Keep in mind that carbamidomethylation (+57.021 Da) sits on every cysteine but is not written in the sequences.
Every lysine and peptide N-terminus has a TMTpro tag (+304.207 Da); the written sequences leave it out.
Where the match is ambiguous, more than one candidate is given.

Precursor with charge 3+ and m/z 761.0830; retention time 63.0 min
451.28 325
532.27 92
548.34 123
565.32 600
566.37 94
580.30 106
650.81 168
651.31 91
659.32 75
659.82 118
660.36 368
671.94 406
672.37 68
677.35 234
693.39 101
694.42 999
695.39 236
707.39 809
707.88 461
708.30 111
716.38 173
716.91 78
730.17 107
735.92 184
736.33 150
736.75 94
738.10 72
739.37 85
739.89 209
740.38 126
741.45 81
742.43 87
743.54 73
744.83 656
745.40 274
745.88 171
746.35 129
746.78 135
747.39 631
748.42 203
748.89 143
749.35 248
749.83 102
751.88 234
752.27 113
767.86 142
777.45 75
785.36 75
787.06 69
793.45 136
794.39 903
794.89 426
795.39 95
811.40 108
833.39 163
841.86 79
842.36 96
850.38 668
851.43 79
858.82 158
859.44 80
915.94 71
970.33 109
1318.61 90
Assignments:
451.28 → y1 +K
565.32 → y2 +N
694.42 → y3 +E
793.45 → y4 +V
850.38 → y5 +G
767.86 → y11++
811.40 → y12++ +S
532.27 → b2 +QV
660.36 → b3 +Q
747.39 → b4 +S
1318.61 → b9
659.82 → b9++
716.38 → b10++ +L
744.83 → b11++ +G
794.39 → b12++ +V
858.82 → b13++ +E
548.34 → y2-NH3
677.35 → y3-NH3
833.39 → y5-NH3
650.81 → b9-H2O++
707.39 → b10-H2O++
735.92 → b11-H2O++
785.36 → b12-H2O++
566.37 → y2 isotope
695.39 → y3 isotope
748.42 → b4 isotope
851.43 → y5 isotope
Call: QVQSPPM(+15.99)ETLGVENK
Est. probability: 99%
Competing matches: nothing close
Modifications: oxidation on M7 | Calculated monoisotopic mass: 2280.2281 Da | Precursor mass error: -0.4 ppm | Cleavages seen: 9 of 14 | Precursor neutral mass: 2280.227 Da | Stretches of unproven order: Q1-V2, P5-T9

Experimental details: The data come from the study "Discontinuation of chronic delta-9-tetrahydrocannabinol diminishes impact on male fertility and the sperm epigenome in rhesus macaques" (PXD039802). Sample origin: Macaca mulatta. Sample conditions: run type: fraction series; material: seminal fluid; mixed conditions: pre-THC, moderate THC, heavy THC and post-discontinuation samples plus pooled reference. Peptides were generated by digestion with trypsin. Run on Orbitrap Fusion. Fragments were measured at unit resolution, so match them within 0.5 m/z.